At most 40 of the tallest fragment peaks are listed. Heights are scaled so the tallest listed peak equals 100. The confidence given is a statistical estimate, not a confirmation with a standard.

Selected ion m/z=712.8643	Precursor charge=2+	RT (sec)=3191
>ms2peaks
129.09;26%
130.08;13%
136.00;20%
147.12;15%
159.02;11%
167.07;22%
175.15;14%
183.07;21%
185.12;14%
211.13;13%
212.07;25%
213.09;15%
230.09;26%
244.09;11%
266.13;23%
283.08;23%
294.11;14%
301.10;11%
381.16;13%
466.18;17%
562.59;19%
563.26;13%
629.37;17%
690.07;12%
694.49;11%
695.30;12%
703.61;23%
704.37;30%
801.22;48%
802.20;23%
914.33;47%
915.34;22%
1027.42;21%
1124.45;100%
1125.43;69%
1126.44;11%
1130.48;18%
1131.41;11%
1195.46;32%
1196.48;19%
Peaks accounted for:
  175.15 y1
  466.18 y3
  801.22 y5
  914.33 y6
  1027.42 y7
  1124.45 y8
  1195.46 y9
  230.09 b2
  301.10 b3
  212.07 b2-H2O
  283.08 b3-H2O
  381.16 b4-NH3
  703.61 prec-H2O(2+)
  136.00 Imm-Y
  802.20 y5+i
  915.34 y6+i
  1125.43 y8+i
  1196.48 y9+i
Proposed peptide: QTAPLID[Carbamidomethyl]YYQR - good
Modifications: carbamidomethylation on D7
Molecular formula: C64H97N17O20
Theoretical neutral mass: 1423.7096 Da
Backbone bonds with an ion: 7 of 10
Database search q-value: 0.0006
Protein match: Adenylate kinase (A0A913Y9L5)
Order not fixed by the main ion series: Q1-T2, D7-Y8, Y9-Q10

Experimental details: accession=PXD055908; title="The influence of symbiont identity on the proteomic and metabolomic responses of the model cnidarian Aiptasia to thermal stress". Source species: Exaiptasia diaphana. The study asks how the identity of the dinoflagellate symbiont (native Breviolum minutum versus non-native Symbiodinium microadriaticum or Durusdinium trenchii) shapes the host proteome and metabolome response of the anemone Aiptasia to heat stress. Inoculated anemones were kept at control temperature or ramped to 32 °C, with 5 replicate jars per symbiont and temperature, and the host fraction was analysed. Experimental condition: material: host tissue fraction (symbionts removed). Proteins were digested with trypsin. These are HCD spectra acquired on Orbitrap Fusion Lumos. Low-resolution MS/MS; allow 0.5 m/z on fragment masses.